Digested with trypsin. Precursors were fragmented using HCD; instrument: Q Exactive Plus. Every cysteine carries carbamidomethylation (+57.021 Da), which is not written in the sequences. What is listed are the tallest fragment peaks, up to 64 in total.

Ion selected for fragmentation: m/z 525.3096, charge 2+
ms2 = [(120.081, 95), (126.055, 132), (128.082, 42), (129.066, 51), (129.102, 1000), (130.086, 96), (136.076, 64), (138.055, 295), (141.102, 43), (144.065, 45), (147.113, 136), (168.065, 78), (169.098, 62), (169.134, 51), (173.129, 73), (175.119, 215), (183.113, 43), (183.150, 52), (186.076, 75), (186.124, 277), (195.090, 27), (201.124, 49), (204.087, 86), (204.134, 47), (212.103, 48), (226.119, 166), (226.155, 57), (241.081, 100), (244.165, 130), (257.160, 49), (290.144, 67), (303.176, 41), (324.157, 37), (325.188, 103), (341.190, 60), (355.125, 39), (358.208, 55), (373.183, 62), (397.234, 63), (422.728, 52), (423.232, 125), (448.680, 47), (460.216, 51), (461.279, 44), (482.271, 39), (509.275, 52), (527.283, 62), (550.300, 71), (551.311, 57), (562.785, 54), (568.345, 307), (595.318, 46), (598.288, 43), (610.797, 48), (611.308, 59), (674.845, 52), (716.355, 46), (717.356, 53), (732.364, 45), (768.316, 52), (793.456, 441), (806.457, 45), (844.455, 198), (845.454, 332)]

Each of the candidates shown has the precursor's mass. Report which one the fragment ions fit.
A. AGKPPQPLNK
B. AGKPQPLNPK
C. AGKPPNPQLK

B fits best. Matched b and y fragment ions: 6 for A, 11 for B and 6 for C.

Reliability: high
Identified fragments:
147.11	y1 +K
244.17	y2 +P
358.21	y3 +N
568.35	y5 +PL
793.46	y7 +PQ
397.23	y7++
461.28	y8++ +K
129.07	b2 +AG
257.16	b3 +K
482.27	b5 +PQ
806.46	b8 +PLN
129.10	y1-H2O
130.09	y1-NH3
226.16	y2-H2O
325.19	internal-PLN
550.30	internal-PQPLN